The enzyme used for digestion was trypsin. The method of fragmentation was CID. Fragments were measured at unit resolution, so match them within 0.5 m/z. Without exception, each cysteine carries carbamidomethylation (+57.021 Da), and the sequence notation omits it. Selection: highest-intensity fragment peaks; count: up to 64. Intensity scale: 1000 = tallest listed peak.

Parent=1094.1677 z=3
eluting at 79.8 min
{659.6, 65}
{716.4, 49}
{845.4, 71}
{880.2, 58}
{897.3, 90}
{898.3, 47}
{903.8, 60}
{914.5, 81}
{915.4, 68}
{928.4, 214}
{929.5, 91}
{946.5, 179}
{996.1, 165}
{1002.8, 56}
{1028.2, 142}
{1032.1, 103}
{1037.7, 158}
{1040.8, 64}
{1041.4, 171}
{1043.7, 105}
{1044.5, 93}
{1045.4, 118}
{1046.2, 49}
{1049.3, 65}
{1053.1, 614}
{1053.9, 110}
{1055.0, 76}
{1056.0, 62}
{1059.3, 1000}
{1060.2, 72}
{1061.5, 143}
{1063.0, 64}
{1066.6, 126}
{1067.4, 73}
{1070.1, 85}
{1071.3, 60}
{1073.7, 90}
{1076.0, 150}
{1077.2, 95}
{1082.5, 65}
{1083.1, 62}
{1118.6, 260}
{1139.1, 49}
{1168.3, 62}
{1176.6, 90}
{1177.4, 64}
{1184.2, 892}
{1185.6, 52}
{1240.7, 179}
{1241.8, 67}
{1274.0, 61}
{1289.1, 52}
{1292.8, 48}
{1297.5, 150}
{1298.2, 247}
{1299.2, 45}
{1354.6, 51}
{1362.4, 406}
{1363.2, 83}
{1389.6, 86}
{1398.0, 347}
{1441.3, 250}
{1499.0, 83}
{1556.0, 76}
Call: VANDSAENIMMNVSDEELYNLPTAEFAHR
Estimated probability: 99%
Alternative assignments: none in contention
Elemental formula: C139H214N38O50S2
Error: +0.0 ppm
Explained intensity: 55%
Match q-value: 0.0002
Observed mass: 3279.481 Da
Order not shown by the fragments: S14-D15, L18-N20, P22-R29
What each peak is: y12^2 = 716.4, y14^2 = 845.4, b9-NH3 = 897.3, b9-NH3 13C = 898.3, b9 = 914.5, y8 = 928.4, y8 13C = 929.5, y16^2 = 946.5, y17^2 = 996.1, y27^3 = 1037.7, y9 = 1041.4, b10 = 1045.4, y18^2 = 1053.1, y28^3 = 1061.5, y19^2 = 1118.6, b11 = 1176.6, b11 13C = 1177.4, y20^2 = 1184.2, y21^2 = 1240.7, y22^2 = 1297.5, y23^2 = 1362.4, b13 = 1389.6, y24^2 = 1398.0, y25^2 = 1441.3, y26^2 = 1499.0